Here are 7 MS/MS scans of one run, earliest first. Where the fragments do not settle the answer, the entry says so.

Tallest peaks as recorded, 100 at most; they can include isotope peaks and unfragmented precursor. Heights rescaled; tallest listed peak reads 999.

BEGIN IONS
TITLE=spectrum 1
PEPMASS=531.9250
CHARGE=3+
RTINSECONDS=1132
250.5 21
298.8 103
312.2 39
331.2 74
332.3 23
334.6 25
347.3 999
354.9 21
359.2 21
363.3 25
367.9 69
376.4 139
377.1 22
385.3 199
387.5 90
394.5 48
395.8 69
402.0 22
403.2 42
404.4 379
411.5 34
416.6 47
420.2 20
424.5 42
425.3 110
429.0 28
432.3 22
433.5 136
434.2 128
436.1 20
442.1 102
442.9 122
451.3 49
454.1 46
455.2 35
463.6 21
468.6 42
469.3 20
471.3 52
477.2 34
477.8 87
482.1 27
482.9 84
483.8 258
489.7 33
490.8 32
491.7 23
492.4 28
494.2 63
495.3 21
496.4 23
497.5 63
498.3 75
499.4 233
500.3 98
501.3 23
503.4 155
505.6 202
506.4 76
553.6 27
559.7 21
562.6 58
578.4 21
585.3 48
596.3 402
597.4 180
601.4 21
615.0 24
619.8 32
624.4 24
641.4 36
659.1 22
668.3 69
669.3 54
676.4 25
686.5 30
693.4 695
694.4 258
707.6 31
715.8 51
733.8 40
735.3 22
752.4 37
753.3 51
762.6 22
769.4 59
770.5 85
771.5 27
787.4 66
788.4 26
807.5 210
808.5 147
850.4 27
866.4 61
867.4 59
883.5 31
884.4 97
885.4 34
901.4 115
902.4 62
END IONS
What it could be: {"GANNNNTTNPPPAPSK": "99%"}
PTMs: none; Neutral mass: 1592.753 Da
Identified fragments: 331.2: y3 +PSK; 499.4: y5 +PA; 596.3: y6 +P; 298.8: y6^2+; 693.4: y7 +P; 347.3: y7^2+; 807.5: y8 +N; 404.4: y8^2+; 505.6: y10^2+ +TT; 471.3: b5; 585.3: b6 +N; 787.4: b8 +TT; 901.4: b9 +N; 578.4: y6-H2O; 884.4: b9-NH3; 500.3: y5 isotope; 597.4: y6 isotope; 694.4: y7 isotope; 788.4: b8 isotope; 885.4: b9-NH3 isotope; 902.4: b9 isotope

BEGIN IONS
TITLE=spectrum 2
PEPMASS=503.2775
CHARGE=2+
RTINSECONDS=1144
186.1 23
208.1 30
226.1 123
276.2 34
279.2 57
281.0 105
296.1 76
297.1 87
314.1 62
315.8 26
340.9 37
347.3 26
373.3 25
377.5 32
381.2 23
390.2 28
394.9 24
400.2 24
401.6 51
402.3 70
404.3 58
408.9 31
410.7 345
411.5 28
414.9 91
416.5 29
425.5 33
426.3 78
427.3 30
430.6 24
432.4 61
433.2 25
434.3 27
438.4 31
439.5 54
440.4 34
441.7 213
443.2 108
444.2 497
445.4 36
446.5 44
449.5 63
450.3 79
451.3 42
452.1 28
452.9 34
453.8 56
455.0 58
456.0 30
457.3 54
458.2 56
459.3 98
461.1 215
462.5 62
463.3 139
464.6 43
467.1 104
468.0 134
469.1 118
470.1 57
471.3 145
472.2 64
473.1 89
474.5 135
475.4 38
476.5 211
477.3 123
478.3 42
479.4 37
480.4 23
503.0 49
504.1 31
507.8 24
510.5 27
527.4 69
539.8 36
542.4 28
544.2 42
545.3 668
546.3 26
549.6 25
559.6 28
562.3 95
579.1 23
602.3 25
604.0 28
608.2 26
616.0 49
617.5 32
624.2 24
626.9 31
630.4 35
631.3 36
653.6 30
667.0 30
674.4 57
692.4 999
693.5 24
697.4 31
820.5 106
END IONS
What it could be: {"ANKFTPATR": "99%"}
PTMs: none; Neutral mass: 1004.540 Da
Identified fragments: 276.2: y2 +TR; 347.3: y3 +A; 444.2: y4 +P; 545.3: y5 +T; 692.4: y6 +F; 820.5: y7 +K; 410.7: y7^2+; 468.0: y8^2+ +N; 186.1: b2 +AN; 314.1: b3 +K; 461.1: b4 +F; 562.3: b5 +T; 426.3: y4-H2O; 674.4: y6-H2O; 296.1: b3-H2O; 297.1: b3-NH3; 443.2: b4-H2O; 445.4: y4 isotope; 546.3: y5 isotope; 693.5: y6 isotope

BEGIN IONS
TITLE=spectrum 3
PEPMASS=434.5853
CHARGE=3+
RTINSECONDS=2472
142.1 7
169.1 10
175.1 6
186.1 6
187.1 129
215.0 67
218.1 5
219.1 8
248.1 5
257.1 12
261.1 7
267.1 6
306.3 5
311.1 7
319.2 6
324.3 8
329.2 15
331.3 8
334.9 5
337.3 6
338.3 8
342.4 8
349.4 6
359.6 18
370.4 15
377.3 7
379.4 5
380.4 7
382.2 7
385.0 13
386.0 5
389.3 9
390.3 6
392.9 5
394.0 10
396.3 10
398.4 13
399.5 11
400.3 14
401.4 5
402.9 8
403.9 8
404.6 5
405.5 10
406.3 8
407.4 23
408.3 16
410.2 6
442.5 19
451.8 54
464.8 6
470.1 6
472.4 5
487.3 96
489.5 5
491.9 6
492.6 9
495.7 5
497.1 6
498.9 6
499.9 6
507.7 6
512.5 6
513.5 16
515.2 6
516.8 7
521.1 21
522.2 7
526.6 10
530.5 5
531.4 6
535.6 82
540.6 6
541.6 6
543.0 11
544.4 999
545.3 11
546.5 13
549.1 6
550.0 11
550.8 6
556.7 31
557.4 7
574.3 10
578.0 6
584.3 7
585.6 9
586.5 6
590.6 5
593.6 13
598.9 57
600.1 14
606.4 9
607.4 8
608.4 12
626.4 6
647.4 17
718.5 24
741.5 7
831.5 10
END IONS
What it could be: {"TLEVTLRDINK": "65%"}
Neutral mass: 1300.734 Da
Identified fragments: 215.0: b2 +TL; 407.4: b7^2+; 521.1: b9^2+ +DI; 187.1: a2; 535.6: y9-H2O^2+ or y9-NH3^2+; 544.4: y9^2+ or b5

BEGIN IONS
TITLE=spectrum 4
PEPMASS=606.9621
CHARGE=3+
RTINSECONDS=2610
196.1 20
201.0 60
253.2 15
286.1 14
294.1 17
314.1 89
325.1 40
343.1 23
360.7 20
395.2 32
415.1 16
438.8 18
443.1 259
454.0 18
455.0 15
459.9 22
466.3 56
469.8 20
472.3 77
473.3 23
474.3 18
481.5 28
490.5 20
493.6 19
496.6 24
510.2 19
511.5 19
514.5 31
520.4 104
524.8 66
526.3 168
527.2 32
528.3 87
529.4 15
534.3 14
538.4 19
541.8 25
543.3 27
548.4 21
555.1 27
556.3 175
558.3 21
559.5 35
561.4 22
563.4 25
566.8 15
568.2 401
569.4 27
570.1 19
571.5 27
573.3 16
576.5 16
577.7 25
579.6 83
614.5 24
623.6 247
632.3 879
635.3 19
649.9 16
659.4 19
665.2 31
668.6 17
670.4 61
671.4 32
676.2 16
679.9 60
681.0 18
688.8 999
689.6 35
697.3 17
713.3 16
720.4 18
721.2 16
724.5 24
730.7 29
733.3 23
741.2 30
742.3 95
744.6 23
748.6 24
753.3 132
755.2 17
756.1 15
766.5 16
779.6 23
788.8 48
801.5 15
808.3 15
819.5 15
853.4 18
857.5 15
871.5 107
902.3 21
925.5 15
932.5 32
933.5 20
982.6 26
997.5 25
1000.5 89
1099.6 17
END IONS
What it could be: {"IEAEIQGAVEAC(cam)LC(cam)QK": "99%"}
PTMs: carbamidomethylation on C12 and carbamidomethylation on C14; Neutral mass: 1817.864 Da
Identified fragments: 568.2: y10^2+; 632.3: y11^2+ +Q; 688.8: y12^2+ +I; 753.3: y13^2+ +E; 788.8: y14^2+ +A; 314.1: b3 +IEA; 443.1: b4 +E; 741.2: b7 +IQG; 528.3: a5; 556.3: b5 or b11^2+; 623.6: y11-H2O^2+ or y11-NH3^2+

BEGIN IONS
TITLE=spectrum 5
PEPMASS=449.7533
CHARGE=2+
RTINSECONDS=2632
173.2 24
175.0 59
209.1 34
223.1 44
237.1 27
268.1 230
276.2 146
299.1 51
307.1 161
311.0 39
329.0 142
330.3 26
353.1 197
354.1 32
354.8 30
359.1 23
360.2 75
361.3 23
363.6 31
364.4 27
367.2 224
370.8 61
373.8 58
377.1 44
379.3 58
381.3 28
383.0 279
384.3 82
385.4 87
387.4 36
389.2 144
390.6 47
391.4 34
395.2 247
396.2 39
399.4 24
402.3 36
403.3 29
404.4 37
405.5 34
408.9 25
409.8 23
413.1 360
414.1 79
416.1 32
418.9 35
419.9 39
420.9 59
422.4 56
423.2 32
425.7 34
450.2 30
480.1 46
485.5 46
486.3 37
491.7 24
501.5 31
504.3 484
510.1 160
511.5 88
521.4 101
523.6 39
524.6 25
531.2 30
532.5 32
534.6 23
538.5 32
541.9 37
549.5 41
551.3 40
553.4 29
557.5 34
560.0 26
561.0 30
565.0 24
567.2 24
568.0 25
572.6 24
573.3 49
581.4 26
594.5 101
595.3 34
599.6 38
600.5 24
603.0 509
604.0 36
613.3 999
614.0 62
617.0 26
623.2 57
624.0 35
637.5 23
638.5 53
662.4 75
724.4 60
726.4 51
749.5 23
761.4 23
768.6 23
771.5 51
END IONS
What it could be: {"(pyro)-QLAVDLTR": "95%"}
PTMs: cyclisation to pyroglutamate on the N-terminus; Neutral mass: 897.492 Da
Identified fragments: 175.0: y1 +R; 276.2: y2 +T; 389.2: y3 +L; 504.3: y4 +D; 395.2: b4; 510.1: b5 +D; 623.2: b6 +L; 724.4: b7 +T; 385.4: y7-H2O^2+; 268.1: a3; 367.2: a4; 396.2: b4 isotope

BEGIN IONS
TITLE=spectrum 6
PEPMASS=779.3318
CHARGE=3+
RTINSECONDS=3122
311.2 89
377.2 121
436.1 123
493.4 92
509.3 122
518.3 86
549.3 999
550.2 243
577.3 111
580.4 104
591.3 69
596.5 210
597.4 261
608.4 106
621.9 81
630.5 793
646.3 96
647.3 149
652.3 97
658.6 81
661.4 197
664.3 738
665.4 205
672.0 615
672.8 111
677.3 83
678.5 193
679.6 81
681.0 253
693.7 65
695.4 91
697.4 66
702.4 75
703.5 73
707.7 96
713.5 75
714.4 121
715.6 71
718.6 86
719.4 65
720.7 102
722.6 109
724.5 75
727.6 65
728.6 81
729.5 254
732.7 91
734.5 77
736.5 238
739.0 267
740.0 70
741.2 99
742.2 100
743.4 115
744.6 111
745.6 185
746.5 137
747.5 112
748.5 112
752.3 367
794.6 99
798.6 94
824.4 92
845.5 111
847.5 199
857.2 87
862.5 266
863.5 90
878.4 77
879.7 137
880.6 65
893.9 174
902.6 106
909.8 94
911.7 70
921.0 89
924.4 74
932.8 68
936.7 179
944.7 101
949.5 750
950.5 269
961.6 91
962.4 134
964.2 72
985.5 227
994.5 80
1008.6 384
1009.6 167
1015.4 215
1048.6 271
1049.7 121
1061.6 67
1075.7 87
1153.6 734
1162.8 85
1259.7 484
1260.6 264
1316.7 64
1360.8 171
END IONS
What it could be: {"HLANMM(ox)GEDPETFAEEDIDR": "70%", "HLANM(ox)MGEDPETFAEEDIDR": "20%"}
Too few site-determining ions to place the modification firmly.
Neutral mass: 2334.974 Da
Identified fragments (best match): 518.3: y4; 647.3: y5 +E; 847.5: y7 +AE; 994.5: y8 +F; 661.4: y11^2+ +PET; 436.1: b4; 714.4: b6 +MM(ox); 1015.4: b9 +GED; 672.0: b12^2+ +PET; 745.6: b13^2+ +F; 845.5: b15^2+ +AE; 909.8: b16^2+ +E; 549.3: b5-H2O; 550.2: b5-H2O isotope; 715.6: b6 isotope

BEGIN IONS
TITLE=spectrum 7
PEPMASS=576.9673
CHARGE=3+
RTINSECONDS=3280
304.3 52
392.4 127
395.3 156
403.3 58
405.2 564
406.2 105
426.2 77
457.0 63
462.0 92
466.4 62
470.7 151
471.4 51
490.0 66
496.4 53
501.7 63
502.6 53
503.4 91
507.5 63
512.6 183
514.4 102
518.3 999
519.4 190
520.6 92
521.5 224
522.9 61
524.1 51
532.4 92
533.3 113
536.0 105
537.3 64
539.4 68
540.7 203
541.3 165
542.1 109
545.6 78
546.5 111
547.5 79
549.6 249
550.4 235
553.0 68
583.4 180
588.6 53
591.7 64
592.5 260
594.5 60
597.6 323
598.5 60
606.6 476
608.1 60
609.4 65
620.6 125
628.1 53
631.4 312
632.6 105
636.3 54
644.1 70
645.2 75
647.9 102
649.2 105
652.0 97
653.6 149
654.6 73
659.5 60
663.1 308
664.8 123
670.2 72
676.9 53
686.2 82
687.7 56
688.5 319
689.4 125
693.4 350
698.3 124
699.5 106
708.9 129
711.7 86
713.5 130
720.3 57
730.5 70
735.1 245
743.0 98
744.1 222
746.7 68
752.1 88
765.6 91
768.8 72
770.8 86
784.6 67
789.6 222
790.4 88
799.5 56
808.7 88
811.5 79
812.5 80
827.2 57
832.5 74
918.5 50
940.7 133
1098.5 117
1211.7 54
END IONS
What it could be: {"IM(ox)EKLTSDYDTLKR": "95%"}
PTMs: oxidation on M2; Neutral mass: 1727.880 Da
Identified fragments: 1098.5: y9; 1211.7: y10 +L; 606.6: y10^2+; 735.1: y12^2+ +EK; 808.7: y13^2+ +M(ox); 518.3: b4; 631.4: b5 +L; 549.6: b9^2+ or y9^2+; 519.4: b4 isotope; 632.6: b5 isotope

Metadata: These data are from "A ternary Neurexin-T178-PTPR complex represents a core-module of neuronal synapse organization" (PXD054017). The study covers Mus musculus and Rattus norvegicus. Experimental condition: material: brain membrane fraction; treatment: affinity purification with anti-NRX1-3; method: Orbitrap Elite, CID top10. Digestion protease: trypsin. Fragment masses are of low resolution, good to about 0.5 m/z.